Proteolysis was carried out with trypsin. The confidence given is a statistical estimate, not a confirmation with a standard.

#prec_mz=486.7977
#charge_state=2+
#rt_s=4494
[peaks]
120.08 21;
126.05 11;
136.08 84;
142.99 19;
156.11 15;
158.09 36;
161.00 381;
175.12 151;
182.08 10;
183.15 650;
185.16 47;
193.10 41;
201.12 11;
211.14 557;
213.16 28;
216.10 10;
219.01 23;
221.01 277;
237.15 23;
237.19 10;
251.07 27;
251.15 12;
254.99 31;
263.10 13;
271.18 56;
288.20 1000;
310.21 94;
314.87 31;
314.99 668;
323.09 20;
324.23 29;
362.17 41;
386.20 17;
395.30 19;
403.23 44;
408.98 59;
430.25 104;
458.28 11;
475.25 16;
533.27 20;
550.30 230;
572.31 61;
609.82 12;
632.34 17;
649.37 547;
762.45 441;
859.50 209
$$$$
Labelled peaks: imm(F) = 120.08 | y1-NH3 = 158.09 | y1 = 175.12 | a2 = 183.15 | internal LV-CO = 185.16 | b2 = 211.14 | internal LV = 213.16 | internal FD = 263.10 | y2-NH3 = 271.18 | y2 = 288.20 | internal PLV = 310.21 | b3 = 324.23 | internal VFD = 362.17 | y3-NH3 = 386.20 | y3 = 403.23 | y7^2 = 430.25 | internal LVFD = 475.25 | y4-NH3 = 533.27 | y4 = 550.30 | internal PLVFD = 572.31 | y5-NH3 = 632.34 | y5 = 649.37 | y6 = 762.45 | y7 = 859.50
Interpretation: IPLVFDLR
Certainty: near certain
Modified residues: none
Molecular formula: C47H77N11O11
Theoretical neutral mass: 971.5804 Da
Mass error: +0.5 ppm
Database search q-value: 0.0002
Organism: Echinicola pacifica
Precursor neutral mass: 971.581 Da
Order not fixed by the main ion series: none